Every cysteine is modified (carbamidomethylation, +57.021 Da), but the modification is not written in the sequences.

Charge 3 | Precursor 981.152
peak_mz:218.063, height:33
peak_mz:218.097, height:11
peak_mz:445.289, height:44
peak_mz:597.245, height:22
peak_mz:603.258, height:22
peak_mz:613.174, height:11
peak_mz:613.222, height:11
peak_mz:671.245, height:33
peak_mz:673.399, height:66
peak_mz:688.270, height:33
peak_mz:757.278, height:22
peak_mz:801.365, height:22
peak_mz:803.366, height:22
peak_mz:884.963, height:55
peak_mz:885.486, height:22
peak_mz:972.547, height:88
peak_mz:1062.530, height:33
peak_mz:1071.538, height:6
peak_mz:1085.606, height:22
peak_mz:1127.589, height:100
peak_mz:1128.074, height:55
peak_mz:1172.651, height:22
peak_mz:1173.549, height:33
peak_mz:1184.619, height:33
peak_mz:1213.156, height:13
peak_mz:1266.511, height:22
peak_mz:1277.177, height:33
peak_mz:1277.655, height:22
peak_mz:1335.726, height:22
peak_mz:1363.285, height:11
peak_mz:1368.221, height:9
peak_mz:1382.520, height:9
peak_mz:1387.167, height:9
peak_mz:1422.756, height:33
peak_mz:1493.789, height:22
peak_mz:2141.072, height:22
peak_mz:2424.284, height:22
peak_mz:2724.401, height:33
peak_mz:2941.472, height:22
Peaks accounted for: 218.063 b2 | 445.289 y4 | 671.245 b7-NH3 | 673.399 y6 | 688.270 b7 | 801.365 b8 | 884.963 y17++ | 972.547 y9 | 1062.530 y20-NH3++ | 1127.589 y21++ | 1172.651 y11 | 1173.549 b11 | 1277.177 y24++ | 1335.726 y12 | 1422.756 y13 | 1493.789 y14 | 2141.072 y20 | 2424.284 y23 | 2724.401 y26
Interpretation: GCGNEGIIQMISSTASYSLGEIVEAARK 90%
Modifications: only the fixed ones | Calculated mass: 2940.4321 Da | Intensity explained: 67% | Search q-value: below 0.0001 | Residues whose order the peaks leave open: G1-C2, G3-N4, G6-I7, Q9-I11, S12-T14, S18-L19, G20-I22, V23-E24, A25-K28

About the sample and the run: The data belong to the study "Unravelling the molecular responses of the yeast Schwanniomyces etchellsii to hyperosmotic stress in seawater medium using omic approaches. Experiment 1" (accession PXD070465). Conditions of this sample: organism: Schwanniomyces etchellsii; strain: CECT 11406; material: yeast cells. The peptides result from digestion with trypsin. The instrument in this experiment was TripleTOF 6600+.